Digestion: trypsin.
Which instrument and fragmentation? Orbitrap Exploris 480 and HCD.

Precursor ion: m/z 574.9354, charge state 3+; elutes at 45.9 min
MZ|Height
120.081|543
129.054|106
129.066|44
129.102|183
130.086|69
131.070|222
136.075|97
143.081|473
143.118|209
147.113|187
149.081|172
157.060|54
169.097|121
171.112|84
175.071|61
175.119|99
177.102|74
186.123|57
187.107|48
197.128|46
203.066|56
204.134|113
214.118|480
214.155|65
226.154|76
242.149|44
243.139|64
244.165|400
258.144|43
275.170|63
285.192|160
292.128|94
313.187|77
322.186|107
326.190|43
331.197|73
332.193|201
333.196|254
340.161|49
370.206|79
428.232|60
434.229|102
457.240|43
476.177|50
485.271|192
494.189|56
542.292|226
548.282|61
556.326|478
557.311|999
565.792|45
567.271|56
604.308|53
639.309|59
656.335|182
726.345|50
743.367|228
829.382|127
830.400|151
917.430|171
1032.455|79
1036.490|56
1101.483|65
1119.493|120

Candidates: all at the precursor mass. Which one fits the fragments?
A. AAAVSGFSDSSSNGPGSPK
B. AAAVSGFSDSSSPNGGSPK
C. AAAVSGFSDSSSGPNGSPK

Candidate A. Matches (b and y ions) = 17 for A, 14 for B and 14 for C.

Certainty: 99%
Fragment matches:
m/z 120.081: immonium F
m/z 214.118: b3
m/z 143.081: b2
m/z 244.165: y2
m/z 743.367: y8
m/z 542.292: y6
m/z 143.118: int AV-CO
m/z 485.271: y5
m/z 147.113: y1
m/z 129.102: y1-H2O
m/z 656.335: y7
m/z 917.430: y10
m/z 285.192: a4
m/z 830.400: y9
m/z 169.097: int VS-H2O
m/z 1119.493: y12
m/z 292.128: int SGF
m/z 171.112: int AV
m/z 370.206: y4-H2O
m/z 1032.455: y11
m/z 313.187: b4
m/z 226.154: y2-H2O
m/z 331.197: y3
m/z 130.086: y1-NH3
m/z 1101.483: y12-H2O
m/z 243.139: y5²⁺
m/z 175.071: int SS
m/z 639.309: y7-NH3
m/z 186.123: a3
m/z 203.066: int SD
m/z 157.060: int SS-H2O
m/z 604.308: b7
m/z 726.345: y8-NH3
m/z 187.107: int VS
m/z 242.149: int AAV
m/z 258.144: int AVS
m/z 457.240: b6